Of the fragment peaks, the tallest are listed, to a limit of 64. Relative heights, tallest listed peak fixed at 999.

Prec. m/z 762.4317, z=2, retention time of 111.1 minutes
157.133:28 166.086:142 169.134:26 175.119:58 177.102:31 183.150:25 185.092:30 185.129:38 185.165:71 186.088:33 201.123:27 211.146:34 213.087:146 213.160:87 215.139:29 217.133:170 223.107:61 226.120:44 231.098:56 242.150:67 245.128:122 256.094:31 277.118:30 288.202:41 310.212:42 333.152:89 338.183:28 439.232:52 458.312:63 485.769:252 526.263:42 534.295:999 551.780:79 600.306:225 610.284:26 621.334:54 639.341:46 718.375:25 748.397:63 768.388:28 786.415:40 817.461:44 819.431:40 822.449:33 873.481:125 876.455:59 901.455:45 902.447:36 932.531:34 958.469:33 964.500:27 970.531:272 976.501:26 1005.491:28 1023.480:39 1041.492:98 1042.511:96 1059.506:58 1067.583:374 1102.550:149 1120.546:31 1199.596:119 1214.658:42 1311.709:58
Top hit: VLPFPPGGSVDIVAR
Certainty: 99%
Molecular formula: C71H114N18O19
Monoisotopic mass: 1522.8508 Da
Error: -1.3 ppm
Matched intensity: 52%
Bonds covered: 7 of 14
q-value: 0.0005
From protein: Extra-cytoplasmic Solute Receptor (bug, Q1LJB2)
Protein's organism: Cupriavidus metallidurans
Precursor neutral mass: 1522.849 Da
Cleavage: one end was not made by the enzyme
Order not fixed by the main ion series: V1-L2, G7-D11, I12-A14
Fragment matches: 534.30: y(11)^2, 1067.58: y(11), 970.53: y(10), 485.77: y(10)^2, 217.13: PF-CO internal, 873.48: y(9), 245.13: PF internal, 213.16: b(2), 185.17: a(2), 458.31: y(4), 175.12: y(1), 1311.71: y(13), 439.23: PFPP internal, 1214.66: y(12), 310.21: b(3), 211.15: LP internal, 183.15: LP-CO internal

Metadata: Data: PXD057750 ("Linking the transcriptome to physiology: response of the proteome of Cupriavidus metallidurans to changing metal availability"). The biological source of the sample is Cupriavidus metallidurans CH34. Experimental condition: medium: Tris-buffered mineral salt medium with sodium gluconate. Peptides were produced with trypsin as the protease. Acquisition details: instrument Orbitrap Exploris 480, fragmentation HCD.